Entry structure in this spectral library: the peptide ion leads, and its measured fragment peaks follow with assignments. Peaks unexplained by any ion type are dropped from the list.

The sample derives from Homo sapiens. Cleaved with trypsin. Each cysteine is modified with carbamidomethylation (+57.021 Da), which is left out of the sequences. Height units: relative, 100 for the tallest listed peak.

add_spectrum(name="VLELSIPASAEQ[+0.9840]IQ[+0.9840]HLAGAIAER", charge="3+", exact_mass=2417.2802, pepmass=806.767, ions={169.098: (4.2, "internal PA"), 175.119: (7.8, "y1"), 185.165: (15.2, "a2"), 213.160: (11.1, "b2"), 215.140: (5.5, "internal LE-28"), 243.133: (9.1, "internal LE"), 282.181: (4.1, "internal IPA"), 342.200: (10.8, "b3"), 524.310: (7.4, "b5-18"), 585.252: (5.7, "internal PASAEQ[+0.9840]"), 616.341: (5.5, "y6"), 687.375: (12.9, "y7"), 789.393: (4.0, "y15-18^2"), 798.401: (7.0, "y15^2"), 800.458: (8.2, "y8"), 873.454: (5.3, "y17-18^2"), 937.521: (17.2, "y9"), 1066.557: (16.3, "y10"), 1179.651: (8.4, "y11"), 1308.697: (6.5, "y12"), 1437.722: (4.2, "y13"), 1595.786: (5.3, "y15"), 1763.889: (100.0, "y17"), 1964.004: (6.4, "y19")})
P(correct): 98%